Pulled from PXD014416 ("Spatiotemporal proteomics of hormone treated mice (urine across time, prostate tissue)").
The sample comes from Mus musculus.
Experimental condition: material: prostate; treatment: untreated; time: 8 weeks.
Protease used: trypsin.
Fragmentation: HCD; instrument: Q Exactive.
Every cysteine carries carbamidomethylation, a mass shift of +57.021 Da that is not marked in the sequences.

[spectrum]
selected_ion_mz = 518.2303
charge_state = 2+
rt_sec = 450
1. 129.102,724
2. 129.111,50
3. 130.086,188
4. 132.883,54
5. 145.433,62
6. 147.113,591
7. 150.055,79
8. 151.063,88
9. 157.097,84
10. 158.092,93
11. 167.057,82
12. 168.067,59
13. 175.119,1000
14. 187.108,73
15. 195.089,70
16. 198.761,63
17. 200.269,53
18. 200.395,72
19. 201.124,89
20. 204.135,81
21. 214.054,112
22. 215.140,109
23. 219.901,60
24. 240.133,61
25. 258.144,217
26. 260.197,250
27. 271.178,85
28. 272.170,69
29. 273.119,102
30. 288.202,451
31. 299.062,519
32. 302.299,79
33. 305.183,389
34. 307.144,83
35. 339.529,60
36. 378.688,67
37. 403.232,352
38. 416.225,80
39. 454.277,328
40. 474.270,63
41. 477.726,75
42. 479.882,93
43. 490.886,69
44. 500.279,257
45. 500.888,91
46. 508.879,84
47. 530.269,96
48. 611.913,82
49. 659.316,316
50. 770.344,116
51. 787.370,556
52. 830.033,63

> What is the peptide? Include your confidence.
TM(ox)QENSGPR (99%)

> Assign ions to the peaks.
{"175.119": "y1", "272.170": "y2", "416.225": "y4", "530.269": "y5", "659.316": "y6", "787.370": "y7", "158.092": "y1-NH3", "770.344": "y7-NH3"}

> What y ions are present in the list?
y1, y2, y4, y5, y6 and y7.

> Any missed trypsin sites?
No missed cleavages.